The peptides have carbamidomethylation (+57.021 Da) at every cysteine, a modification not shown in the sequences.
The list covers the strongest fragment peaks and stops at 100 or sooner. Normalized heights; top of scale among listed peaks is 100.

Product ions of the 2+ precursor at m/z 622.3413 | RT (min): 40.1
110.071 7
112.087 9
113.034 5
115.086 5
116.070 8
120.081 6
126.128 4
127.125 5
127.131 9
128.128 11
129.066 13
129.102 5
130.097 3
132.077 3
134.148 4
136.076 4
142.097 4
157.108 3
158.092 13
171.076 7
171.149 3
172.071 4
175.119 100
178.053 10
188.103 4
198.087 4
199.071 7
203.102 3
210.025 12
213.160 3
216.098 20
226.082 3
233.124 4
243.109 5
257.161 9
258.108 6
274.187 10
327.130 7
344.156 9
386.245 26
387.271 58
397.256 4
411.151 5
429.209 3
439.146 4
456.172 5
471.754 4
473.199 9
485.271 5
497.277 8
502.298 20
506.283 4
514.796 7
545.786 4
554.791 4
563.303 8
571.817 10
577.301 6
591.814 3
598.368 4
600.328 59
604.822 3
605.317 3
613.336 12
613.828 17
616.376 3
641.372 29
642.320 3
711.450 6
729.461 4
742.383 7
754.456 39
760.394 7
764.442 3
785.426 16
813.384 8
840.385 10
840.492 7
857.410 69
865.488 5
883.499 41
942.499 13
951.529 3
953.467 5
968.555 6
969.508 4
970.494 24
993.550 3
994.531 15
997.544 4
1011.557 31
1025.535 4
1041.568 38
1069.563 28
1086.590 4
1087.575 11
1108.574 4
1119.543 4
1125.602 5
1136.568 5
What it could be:
1) TNQEIRDIVR (confidence 0.99)
Formula: C51H90N18O18; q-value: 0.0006; Protein's organism: Mus musculus; Precursor neutral mass: 1242.668 Da; Residues the ladder does not order: I5-R6
Peak identities:
112.087  imm R-NH3
157.108  y1-H2O
158.092  y1-NH3
175.119  y1
188.103  a2
198.087  b2-H2O
199.071  b2-NH3
213.160  int IV
216.098  b2
243.109  int NQ
257.161  y2-NH3
258.108  int QE
274.187  y2
327.130  b3-NH3
344.156  b3
386.245  y6++
387.271  y3
429.209  b7++
456.172  b4-NH3
473.199  b4
485.271  y4-NH3
502.298  y4
506.283  y8-NH3++
514.796  y8++
563.303  y9-NH3++
571.817  y9++
613.336  precursor-H2O++
613.828  precursor-NH3++
641.372  y5-NH3
742.383  b6
754.456  y6-NH3
840.385  b7-NH3
857.410  b7
883.499  y7-NH3
942.499  a8
953.467  b8-NH3
970.494  b8
1011.557  y8-NH3
1041.568  a9
1069.563  b9
1125.602  y9-NH3

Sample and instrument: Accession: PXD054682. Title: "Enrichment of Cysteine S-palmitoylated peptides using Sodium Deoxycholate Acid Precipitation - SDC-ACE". The study covers Acyrthosiphon pisum and Mus musculus. The proteins were cleaved with trypsin. Peptide fragmentation: HCD.